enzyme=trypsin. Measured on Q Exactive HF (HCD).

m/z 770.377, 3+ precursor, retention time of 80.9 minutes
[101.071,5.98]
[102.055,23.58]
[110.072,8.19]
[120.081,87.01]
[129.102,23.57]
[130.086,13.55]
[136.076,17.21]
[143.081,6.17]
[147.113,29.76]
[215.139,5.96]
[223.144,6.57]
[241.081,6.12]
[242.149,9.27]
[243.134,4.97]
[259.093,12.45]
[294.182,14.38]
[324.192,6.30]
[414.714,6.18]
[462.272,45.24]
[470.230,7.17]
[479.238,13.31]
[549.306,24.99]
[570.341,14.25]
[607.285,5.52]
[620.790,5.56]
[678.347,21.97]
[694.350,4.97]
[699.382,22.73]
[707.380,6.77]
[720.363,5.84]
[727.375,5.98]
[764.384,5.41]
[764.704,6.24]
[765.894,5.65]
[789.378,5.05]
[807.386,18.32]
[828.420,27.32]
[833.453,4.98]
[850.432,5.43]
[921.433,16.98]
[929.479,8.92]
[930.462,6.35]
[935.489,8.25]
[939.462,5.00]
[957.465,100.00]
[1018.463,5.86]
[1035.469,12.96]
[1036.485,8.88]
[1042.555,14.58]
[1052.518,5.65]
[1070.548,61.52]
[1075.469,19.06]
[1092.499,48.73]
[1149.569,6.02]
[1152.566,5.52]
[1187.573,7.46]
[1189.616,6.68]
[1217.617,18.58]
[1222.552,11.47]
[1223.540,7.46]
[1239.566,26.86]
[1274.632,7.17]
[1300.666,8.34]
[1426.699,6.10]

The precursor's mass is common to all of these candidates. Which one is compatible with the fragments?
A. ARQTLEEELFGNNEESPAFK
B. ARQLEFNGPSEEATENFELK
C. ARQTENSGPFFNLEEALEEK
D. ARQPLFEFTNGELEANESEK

ARQTLEEELFGNNEESPAFK, choice A.

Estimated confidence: 99%
Annotation: imm(Q) 101.07, imm(E) 102.06, imm(F) 120.08, y1-H2O 129.10, y1-NH3 130.09, y1 147.11, TL internal 215.14, EE-H2O internal 241.08, LE internal 243.13, EE internal 259.09, y2 294.18, b7++ 414.71, y4 462.27, b8-H2O++ 470.23, b8++ 479.24, y5 549.31, b5 570.34, y6 678.35, b6 699.38, precursor-NH3+++ 764.70, y7-H2O 789.38, y7 807.39, b7 828.42, y8 921.43, b8-H2O 939.46, b8 957.47, y9 1035.47, a9 1042.56, b9 1070.55, y10-NH3 1075.47, y10 1092.50, a10 1189.62, b10 1217.62, y11 1239.57, b11 1274.63